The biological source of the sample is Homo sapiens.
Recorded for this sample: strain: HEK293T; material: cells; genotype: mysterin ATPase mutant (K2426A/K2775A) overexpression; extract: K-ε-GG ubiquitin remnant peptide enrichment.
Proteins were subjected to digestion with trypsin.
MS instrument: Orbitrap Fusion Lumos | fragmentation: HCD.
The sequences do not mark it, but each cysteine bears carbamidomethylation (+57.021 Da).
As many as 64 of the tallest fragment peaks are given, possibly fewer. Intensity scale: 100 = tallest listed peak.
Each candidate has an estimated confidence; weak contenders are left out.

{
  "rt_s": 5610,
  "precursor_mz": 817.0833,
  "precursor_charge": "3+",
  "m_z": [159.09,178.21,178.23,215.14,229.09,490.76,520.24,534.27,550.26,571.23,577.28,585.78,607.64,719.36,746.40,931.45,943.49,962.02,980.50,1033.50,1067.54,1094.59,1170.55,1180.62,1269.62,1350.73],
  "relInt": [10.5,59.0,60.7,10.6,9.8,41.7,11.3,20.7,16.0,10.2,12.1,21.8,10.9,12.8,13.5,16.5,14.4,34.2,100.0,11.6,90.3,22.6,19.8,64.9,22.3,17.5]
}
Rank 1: NNWEK[GG]EIAAVISPELEHLDK - probable, 90%
Molecular formula: C108H169N29O36 | Error: -0.2 ppm | Explained intensity: 61% | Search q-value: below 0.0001 | Source protein: E3 ubiquitin-protein ligase RNF213 (RNF213, Q63HN8) | Position in protein: 4675-4694
Ions assigned: 980.50 (y8), 1067.54 (y9), 1180.62 (y10), 490.76 (y8^2), 1269.62 (b10), 585.78 (b9^2), 534.27 (y9^2), 1170.55 (b9), 1350.73 (y12), 550.26 (b8^2), 577.28 (b9-NH3^2), 159.09 (Imm-W), 229.09 (b2)